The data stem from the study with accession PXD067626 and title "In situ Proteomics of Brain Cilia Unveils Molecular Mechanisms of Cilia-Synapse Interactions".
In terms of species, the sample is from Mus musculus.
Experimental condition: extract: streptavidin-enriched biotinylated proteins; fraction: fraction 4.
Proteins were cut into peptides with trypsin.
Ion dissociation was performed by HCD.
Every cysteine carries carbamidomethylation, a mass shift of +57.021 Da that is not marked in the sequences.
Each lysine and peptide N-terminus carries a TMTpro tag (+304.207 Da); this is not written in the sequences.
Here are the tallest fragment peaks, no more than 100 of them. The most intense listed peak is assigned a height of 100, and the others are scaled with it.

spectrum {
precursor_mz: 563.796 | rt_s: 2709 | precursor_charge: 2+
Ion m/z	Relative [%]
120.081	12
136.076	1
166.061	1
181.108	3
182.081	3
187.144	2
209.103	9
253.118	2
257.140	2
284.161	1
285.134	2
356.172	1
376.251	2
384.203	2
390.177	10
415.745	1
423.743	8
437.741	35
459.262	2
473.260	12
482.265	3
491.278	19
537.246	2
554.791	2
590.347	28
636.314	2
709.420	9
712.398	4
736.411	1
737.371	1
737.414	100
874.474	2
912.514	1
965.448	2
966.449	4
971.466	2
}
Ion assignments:
182.081: y1
253.118: y2
390.177: y3
537.246: y4
636.314: y5
376.251: b1
491.278: b2
590.347: b3
737.414: b4
874.474: b5
437.741: b5 2+
473.260: b6 2+
709.420: a4
554.791: parent-H2O 2+
181.108: internal-HA-CO
209.103: internal-HA
257.140: internal-FH-CO
285.134: internal-FH
356.172: internal-FHA
384.203: internal-VFH
120.081: Imm-F
136.076: Imm-Y
Peptide: ADVFHAY
Est. probability: 0.99
Modifications: only the fixed ones | Molecular formula: C47[13C]7H76N10[15N]2O14 | Matched intensity: 88% | Species: Mus musculus | Precursor neutral mass: 1125.577 Da | Specificity: one end was not made by the enzyme | Residues whose order the peaks leave open: none